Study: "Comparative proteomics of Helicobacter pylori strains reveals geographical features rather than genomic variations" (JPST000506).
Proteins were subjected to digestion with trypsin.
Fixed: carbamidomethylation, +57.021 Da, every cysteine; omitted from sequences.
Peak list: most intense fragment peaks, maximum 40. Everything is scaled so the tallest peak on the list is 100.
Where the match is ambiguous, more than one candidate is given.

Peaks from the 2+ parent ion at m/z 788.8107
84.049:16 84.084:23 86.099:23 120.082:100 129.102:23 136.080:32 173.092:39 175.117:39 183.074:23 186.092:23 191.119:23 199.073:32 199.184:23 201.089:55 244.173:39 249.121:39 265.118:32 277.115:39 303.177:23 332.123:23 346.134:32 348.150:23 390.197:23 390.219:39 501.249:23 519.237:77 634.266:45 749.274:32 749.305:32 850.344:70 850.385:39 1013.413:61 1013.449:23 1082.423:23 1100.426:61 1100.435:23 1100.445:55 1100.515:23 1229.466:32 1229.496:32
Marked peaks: y1 at 175.117 | y2 at 303.177 | y3 at 390.219 | y4 at 519.237 | y5 at 634.266 | y6 at 749.305 | y7 at 850.344 | y8 at 1013.413 | y9 at 1100.445 | y10 at 1229.496 | b2 at 201.089 | b3 at 348.150 | y4-H2O at 501.249 | y9-H2O at 1082.423 | b2-H2O at 183.074 | a2 at 173.092 | internal-FE-CO at 249.121 | internal-YT at 265.118 | internal-FE at 277.115 | imm F at 120.082
Ranked matches:
1) EAFESYTDDESQR | 0.99
PTMs: none; Elemental formula: C65H93N17O29; Calculated mass: 1575.6325 Da; Cleavages seen: 11 of 12; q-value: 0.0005; Order taken from the database: E1-A2